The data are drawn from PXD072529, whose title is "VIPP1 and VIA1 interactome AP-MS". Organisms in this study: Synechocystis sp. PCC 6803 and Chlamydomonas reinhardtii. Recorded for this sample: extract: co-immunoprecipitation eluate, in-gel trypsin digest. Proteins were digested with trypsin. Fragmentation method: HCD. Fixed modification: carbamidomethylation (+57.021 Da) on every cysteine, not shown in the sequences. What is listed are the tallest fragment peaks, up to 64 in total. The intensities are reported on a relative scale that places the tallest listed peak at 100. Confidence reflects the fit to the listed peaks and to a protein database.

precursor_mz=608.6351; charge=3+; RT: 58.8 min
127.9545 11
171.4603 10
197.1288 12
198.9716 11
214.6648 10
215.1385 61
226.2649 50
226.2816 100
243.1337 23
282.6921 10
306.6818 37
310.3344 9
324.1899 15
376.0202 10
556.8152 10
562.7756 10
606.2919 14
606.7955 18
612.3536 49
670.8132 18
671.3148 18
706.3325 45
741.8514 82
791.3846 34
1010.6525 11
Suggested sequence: EIVAAESYAYDPSRPR [90%]
Modified residues: none; Formula: C80H122N22O27; Error: -0.8 ppm; Explained intensity: 63%; Protein: Dynamin-related GTPase (CHLRE_05g245950v5, A0A2K3DS62); Taxon: Chlamydomonas reinhardtii
Ion assignments:
215.1385 a2
243.1337 b2
306.6818 y5^2
324.1899 b3-H2O
562.7756 y9^2
606.2919 y10^2
606.7955 y10^2 13C
612.3536 y5
670.8132 y11^2
671.3148 y11^2 13C
706.3325 y12^2
741.8514 y13^2
791.3846 y14^2